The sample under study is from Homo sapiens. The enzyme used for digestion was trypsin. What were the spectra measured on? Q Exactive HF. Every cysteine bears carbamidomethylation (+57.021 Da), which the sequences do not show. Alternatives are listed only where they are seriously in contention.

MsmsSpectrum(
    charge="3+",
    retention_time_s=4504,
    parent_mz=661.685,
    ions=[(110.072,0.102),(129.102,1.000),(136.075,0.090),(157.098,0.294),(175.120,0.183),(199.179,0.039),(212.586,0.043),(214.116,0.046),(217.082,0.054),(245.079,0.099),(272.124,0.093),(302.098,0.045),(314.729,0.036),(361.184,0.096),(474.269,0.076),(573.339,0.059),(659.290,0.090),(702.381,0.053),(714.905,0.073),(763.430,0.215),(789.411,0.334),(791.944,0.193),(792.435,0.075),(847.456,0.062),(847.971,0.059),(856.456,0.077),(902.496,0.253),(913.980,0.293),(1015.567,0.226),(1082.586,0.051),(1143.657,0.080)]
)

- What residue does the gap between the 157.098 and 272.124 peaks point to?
  The residue matching the gap of 115.026 is aspartate (D), residue mass 115.027.

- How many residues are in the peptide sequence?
  Residues: 19.

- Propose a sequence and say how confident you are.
  #1 GVDEGPN(deam)GLKLISEVIGER (high)

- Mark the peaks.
  129.10 -> a2 | 157.10 -> b2 | 175.12 -> y1 | 217.08 -> internal SE | 245.08 -> internal DE | 272.12 -> b3 | 302.10 -> internal DEG | 361.18 -> y3 | 474.27 -> y4 | 573.34 -> y5 | 702.38 -> y6 | 714.91 -> y13(2+) | 763.43 -> y14(2+) | 789.41 -> y7 | 791.94 -> y15(2+) | 847.46 -> y16-H2O(2+) | 856.46 -> y16(2+) | 902.50 -> y8 | 913.98 -> y17(2+) | 1015.57 -> y9